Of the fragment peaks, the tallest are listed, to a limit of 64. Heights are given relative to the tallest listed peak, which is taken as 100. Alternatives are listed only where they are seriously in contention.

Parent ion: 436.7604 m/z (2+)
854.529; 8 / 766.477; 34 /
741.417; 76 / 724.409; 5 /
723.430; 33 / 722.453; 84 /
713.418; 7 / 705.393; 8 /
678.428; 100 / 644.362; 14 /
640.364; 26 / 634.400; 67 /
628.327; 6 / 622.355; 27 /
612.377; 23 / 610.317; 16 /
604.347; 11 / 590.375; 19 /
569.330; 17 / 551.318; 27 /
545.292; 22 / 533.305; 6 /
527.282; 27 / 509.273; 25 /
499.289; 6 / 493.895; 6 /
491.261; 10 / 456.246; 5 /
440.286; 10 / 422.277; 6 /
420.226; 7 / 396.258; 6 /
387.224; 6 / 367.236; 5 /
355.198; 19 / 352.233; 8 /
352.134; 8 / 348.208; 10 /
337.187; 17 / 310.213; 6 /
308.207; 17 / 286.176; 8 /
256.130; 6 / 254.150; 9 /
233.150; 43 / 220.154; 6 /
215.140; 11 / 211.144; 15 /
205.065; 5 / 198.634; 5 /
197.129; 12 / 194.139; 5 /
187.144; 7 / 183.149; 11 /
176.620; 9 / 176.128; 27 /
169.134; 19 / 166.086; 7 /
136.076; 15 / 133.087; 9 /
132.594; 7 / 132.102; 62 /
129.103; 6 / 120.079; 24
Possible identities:
1. LPVGTTATL	98%
Chemical formula: C39H69N9O13 | Intensity explained: 40% | Bond coverage: 6 of 8 | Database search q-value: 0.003 | Source protein: Very-long-chain enoyl-CoA reductase (TECR, Q9NZ01) | Organism: Homo sapiens | Observed mass: 871.506 Da | Order not fixed by the main ion series: L1-P2
Fragment ions: b(8) = 741.417, y(1) = 132.102, y(2) = 233.150, b(7)-H2O = 622.355, b(6)-H2O = 551.318, int. PVGTTA = 527.282, b(7) = 640.364, a(7) = 612.377, y(6)-H2O = 545.292, int. PVGT = 355.198, b(6) = 569.330, b(2) = 211.144, y(7)-H2O = 644.362, y(2)-H2O = 215.140, a(2) = 183.149, int. PVG = 254.150, y(3)-H2O = 286.176, a(8) = 713.418, b(3) = 310.213, y(4)-H2O = 387.224, b(4) = 367.236, int. PVGTT = 456.246

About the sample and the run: The material is from Homo sapiens. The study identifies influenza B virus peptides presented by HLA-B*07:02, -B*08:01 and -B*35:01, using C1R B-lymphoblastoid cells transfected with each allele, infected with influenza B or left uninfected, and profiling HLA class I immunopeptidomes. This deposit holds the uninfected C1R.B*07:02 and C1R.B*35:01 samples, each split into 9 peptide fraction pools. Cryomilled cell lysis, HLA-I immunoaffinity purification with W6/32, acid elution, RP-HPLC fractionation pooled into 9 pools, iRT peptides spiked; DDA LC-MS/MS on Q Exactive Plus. No enzymatic digestion preceded the measurement of these peptides.